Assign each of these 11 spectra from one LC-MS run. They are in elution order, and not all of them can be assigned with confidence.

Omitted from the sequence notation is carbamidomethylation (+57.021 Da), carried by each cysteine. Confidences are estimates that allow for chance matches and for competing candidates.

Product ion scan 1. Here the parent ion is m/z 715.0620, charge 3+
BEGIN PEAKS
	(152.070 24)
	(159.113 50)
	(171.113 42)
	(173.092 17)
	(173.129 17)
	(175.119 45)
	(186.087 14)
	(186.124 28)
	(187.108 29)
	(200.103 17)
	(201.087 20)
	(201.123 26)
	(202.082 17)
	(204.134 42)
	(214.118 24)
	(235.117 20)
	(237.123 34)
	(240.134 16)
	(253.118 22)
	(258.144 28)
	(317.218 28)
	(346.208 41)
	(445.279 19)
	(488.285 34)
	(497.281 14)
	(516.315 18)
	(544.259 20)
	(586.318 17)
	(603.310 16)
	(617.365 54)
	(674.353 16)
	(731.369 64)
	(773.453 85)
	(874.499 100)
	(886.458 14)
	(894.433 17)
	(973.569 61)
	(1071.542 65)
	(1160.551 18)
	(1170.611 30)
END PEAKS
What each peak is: y3 (346.208), y4 (445.279), y5 (516.315), y6 (617.365), y8 (773.453), y9 (874.499), y10 (973.569), b5 (586.318), b8 (886.458), b11 (1071.542), b12 (1170.611), y2-NH3 (258.144), internal VS-CO (159.113), internal AV (171.113), internal TA (173.092), internal VT-CO (173.129), internal GGA (186.087), internal NV-CO (186.124), internal VS (187.108), internal AQ (200.103), internal VT (201.123), internal SN (202.082), internal NV (214.118)
Assignment: TKEQVSNVGGAVVTGVTAVAQK (high, 90%)
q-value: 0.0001
Measured neutral mass: 2142.164 Da

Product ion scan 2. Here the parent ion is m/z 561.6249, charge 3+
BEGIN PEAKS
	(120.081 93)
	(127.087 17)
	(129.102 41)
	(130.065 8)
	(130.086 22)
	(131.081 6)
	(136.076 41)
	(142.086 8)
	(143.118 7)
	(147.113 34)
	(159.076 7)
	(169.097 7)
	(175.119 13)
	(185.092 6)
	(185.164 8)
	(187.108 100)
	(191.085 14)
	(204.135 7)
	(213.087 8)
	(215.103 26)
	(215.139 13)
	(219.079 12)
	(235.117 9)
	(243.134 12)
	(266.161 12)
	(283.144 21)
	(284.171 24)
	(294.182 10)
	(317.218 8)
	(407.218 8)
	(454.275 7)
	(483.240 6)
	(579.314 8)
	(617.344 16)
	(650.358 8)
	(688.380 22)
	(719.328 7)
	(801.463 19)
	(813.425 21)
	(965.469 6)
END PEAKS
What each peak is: y1 (147.113), y2 (284.171), y4 (454.275), y5 (617.344), y6 (688.380), y7 (801.463), b2 (219.079), y1-H2O (129.102), y1-NH3 (130.086), y2-H2O (266.161), a2 (191.085), internal GT-CO (131.081), internal GT (159.076), F immonium (120.081), Y immonium (136.076)
Assignment: M[+15.9949]AAGTSTFVLAYAVHK (high, 90%)
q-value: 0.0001
Protein: Family with sequence similarity 210 member B (FAM210B, A0A674GWB5)
Measured neutral mass: 1681.853 Da

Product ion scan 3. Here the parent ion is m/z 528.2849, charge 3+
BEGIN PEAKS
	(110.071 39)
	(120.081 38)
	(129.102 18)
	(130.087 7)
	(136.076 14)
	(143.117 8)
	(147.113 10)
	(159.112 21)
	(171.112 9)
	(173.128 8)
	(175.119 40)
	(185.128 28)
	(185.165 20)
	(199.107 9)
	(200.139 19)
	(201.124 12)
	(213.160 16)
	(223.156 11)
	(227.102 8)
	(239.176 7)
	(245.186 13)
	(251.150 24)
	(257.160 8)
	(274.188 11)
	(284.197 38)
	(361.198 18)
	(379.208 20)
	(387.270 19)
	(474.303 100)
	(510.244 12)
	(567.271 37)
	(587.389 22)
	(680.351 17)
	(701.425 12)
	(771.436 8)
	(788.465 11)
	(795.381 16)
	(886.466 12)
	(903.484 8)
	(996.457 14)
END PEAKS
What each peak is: y1 (175.119), y2 (274.188), y3 (387.270), y4 (474.303), y5 (587.389), y6 (701.425), y7 (788.465), y8 (903.484), b2 (251.150), b3 (379.208), b4 (510.244), b5 (567.271), b6 (680.351), b7 (795.381), b9 (996.457), y2-NH3 (257.160), y7-NH3 (771.436), y8-NH3 (886.466), b3-H2O (361.198), a2 (223.156), internal GL-CO (143.117), internal GL (171.112), internal IS-CO (173.128), internal LV-CO (185.165), internal IS (201.124), internal LV (213.160), H immonium (110.071)
Assignment: HLQMGLDSNISLVR (very high, 99%)
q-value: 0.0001
Protein: BOS complex subunit TMEM147 (A0A674H684)
Measured neutral mass: 1581.833 Da

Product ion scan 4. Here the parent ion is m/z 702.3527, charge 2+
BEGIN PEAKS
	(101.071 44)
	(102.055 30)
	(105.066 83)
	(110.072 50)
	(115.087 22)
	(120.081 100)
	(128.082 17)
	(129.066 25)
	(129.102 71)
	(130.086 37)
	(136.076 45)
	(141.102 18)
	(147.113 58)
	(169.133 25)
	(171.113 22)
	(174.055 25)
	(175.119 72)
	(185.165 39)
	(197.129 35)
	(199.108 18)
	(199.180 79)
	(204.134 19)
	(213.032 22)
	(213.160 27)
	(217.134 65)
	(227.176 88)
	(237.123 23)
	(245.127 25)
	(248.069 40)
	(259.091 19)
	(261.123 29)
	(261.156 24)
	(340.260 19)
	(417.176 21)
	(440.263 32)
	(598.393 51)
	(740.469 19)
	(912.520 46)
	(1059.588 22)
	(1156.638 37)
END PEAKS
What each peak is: y1 (147.113), y5 (598.393), y7 (740.469), y9 (912.520), y10 (1059.588), y11 (1156.638), b2 (248.069), y1-H2O (129.102), y1-NH3 (130.086), internal PFGD (417.176), Q immonium (101.071), F immonium (120.081)
Assignment: SCPFGDAAPLQLK (very high, 99%)
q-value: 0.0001
Protein: SIVA1 apoptosis inducing factor (SIVA1, A0A674HSE4)
Measured neutral mass: 1402.691 Da

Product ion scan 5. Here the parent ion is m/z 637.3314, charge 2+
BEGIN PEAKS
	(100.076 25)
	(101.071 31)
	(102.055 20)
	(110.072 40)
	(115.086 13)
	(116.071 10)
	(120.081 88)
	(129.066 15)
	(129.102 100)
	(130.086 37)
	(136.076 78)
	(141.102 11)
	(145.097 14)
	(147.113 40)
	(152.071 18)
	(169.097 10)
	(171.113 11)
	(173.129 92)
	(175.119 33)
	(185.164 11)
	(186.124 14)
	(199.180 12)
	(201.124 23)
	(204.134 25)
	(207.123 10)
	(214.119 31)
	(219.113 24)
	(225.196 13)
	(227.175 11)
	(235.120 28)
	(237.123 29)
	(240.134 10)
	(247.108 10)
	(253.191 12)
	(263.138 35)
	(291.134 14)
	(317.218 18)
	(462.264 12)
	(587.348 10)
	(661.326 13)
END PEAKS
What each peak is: y1 (175.119), y5 (587.348), b2 (214.119), a2 (186.124), E immonium (102.055)
Assignment: VNMNEVVEALR (moderate, 65%)
Measured neutral mass: 1272.648 Da

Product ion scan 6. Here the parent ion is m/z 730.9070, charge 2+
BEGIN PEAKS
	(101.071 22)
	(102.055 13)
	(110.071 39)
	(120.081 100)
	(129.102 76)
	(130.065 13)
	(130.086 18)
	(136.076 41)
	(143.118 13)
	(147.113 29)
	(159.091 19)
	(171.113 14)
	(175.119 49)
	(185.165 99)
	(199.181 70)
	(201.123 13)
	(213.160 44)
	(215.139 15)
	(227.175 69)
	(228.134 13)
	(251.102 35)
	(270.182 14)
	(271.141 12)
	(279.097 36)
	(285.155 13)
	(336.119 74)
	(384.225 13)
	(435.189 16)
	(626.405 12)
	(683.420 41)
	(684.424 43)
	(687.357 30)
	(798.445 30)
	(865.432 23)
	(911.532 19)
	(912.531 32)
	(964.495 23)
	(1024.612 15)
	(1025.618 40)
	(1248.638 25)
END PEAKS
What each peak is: y1 (147.113), y7 (865.432), y8 (964.495), y11 (1248.638), b2 (213.160), b3 (270.182), b4 (384.225), y1-H2O (129.102), y1-NH3 (130.086), a2 (185.165), internal VGN (271.141), internal GNL (285.155), E immonium (102.055), F immonium (120.081)
Assignment: IVGNLVEFEAELK (very high, 99%)
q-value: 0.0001
Protein: Putative thioredoxin (B5G118)
Measured neutral mass: 1459.799 Da
Another precursor seems to contribute: DYGVLLDGPGIALR, 2+, precursor 729.90. Ions: y1 (175.119), b2 (279.097), b3 (336.119), b4 (435.189), y7 (683.420), y8 (798.445), y9 (911.532), y10 (1024.612)

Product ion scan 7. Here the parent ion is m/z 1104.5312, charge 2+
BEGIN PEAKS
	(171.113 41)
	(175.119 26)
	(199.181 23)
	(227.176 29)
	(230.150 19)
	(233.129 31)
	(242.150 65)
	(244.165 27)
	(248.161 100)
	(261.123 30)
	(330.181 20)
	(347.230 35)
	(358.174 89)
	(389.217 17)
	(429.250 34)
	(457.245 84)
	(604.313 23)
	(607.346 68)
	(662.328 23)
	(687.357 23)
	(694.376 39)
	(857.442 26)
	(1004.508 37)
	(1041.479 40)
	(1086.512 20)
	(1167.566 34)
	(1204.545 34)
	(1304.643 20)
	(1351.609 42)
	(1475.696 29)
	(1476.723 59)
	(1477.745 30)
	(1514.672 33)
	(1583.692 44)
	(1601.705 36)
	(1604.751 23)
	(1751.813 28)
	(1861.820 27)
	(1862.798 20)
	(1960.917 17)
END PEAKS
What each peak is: y2 (248.161), y3 (347.230), y5 (607.346), y6 (694.376), y7 (857.442), y8 (1004.508), y9 (1167.566), y10 (1304.643), y12 (1475.696), y13 (1604.751), y14 (1751.813), b3 (358.174), b4 (457.245), b5 (604.313), b9 (1041.479), b10 (1204.545), b11 (1351.609), b12 (1514.672), b13 (1601.705), b15 (1861.820), y2-H2O (230.150), b13-H2O (1583.692), a3 (330.181), a4 (429.250), internal PY-CO (233.129), internal PY (261.123)
Assignment: [-17.0265]-QFVVFEGNHYFYSPYVTK (very high, 99%)
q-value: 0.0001
Protein: Dolichyl-diphosphooligosaccharide--protein glycosyltransferase subunit 1 (RPN1, A0A674GML5)
Measured neutral mass: 2207.048 Da

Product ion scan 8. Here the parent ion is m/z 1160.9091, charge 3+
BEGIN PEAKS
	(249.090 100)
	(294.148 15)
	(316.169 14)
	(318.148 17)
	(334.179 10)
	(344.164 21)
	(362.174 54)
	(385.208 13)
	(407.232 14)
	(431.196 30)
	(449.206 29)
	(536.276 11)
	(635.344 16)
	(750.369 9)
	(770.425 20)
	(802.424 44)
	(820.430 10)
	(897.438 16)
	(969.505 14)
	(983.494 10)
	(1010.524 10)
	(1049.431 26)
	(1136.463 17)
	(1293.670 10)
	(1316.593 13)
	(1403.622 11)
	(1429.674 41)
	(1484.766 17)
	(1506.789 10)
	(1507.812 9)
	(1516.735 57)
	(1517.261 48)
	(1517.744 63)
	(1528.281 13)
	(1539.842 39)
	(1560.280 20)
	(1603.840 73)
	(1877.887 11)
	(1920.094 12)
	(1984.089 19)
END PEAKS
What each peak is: y2 (294.148), y3 (407.232), y4 (536.276), y5 (635.344), y6 (750.369), y7 (897.438), y8 (1010.524), y13 (1506.789), y14 (1603.840), y14^2 (802.424), y18 (1984.089), y24^2 (1293.670), y29^2 (1560.280), b2 (249.090), b3 (362.174), b4 (449.206), b18 (1877.887), y14-CH4SO (1539.842), y14-CH4SO^2 (770.425), y18-CH4SO (1920.094), y29-CH4SO^2 (1528.281), b3-H2O (344.164), b4-CH4SO (385.208), b4-H2O (431.196), a3 (334.179)
Assignment: M[+15.9949]TISPDYAYGSTGHPGIIPPNATLIFDVELM[+15.9949]K (high, 90%)
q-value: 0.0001
Measured neutral mass: 3479.705 Da

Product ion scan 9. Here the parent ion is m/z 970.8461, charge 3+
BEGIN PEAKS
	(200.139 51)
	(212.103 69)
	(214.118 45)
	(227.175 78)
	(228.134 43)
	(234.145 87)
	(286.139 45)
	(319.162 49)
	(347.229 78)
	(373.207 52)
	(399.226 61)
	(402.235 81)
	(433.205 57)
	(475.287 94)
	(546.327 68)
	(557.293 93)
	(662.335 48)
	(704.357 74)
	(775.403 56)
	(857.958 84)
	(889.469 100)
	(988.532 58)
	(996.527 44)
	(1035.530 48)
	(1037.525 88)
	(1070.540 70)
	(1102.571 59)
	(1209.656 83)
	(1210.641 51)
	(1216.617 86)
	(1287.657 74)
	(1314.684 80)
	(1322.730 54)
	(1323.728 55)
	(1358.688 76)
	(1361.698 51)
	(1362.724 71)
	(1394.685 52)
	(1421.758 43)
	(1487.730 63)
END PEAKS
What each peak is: y3 (373.207), y6 (704.357), y7 (775.403), y13 (1421.758), y16^2 (857.958), b2 (227.175), b5 (557.293)
Assignment: IIDSQASTPVPSPPVDVATFLAFPSPEK (high, 90%)
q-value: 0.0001
Protein: Ran GTPase-activating protein 1 (RANGAP1, A0A674HAB4)
Measured neutral mass: 2909.516 Da

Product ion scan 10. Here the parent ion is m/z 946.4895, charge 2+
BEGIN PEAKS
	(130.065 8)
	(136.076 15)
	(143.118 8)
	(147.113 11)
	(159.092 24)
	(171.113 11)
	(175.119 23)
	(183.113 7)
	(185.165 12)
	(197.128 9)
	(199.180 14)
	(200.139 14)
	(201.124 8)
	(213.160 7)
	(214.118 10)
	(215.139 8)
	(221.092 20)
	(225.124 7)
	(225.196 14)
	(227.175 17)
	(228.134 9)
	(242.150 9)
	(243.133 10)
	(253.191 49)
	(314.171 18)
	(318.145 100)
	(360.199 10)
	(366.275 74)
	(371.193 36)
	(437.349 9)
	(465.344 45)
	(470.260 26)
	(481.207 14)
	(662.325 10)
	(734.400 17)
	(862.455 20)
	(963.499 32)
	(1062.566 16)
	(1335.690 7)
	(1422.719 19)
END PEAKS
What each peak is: y1 (175.119), y3 (360.199), y7 (734.400), y9 (862.455), y10 (963.499), y11 (1062.566), y13 (1335.690), y14 (1422.719), b2 (243.133), b3 (314.171), b4 (371.193), b5 (470.260), b2-H2O (225.124), a2 (215.139), internal AGV (228.134), internal LAG (242.150)
Assignment: [+42.0106]-SLAGVSCLVTGAGGFLGQR (very high, 99%)
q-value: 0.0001
Measured neutral mass: 1890.964 Da

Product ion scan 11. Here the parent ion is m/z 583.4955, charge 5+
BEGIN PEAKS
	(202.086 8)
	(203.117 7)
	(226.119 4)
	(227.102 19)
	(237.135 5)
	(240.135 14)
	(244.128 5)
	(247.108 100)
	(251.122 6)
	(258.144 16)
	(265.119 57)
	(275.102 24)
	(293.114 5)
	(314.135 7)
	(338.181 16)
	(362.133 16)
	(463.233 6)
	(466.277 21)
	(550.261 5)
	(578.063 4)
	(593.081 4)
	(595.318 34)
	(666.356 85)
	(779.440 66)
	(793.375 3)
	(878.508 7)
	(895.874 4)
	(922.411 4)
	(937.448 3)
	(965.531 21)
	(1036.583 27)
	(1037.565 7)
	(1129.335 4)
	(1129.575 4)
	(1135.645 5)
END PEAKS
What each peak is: y2 (338.181), y3 (466.277), y4 (595.318), y5 (666.356), y6 (779.440), y7 (878.508), y8 (965.531), y9 (1036.583), y10 (1135.645), b2 (293.114), b10^2 (550.261), b2-H2O (275.102), b3-H2O (362.133), a2 (265.119), internal PE (227.102), internal VH (237.135), internal EK-H2O (240.135), internal DK (244.128), internal EK (258.144), internal SPE (314.135), internal PEVH (463.233)
Assignment: EYSPEVHSAVDKFMSAVASVLAEKYR (high, 90%)
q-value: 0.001
Protein: Hemoglobin alpha, subunit D (HBAD, B5FXM1)
Measured neutral mass: 2912.441 Da

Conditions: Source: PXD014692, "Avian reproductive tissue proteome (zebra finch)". The sample was prepared from Taeniopygia guttata. Protein cleavage by trypsin. For these measurements the instrument was Q Exactive and fragmentation was done by HCD.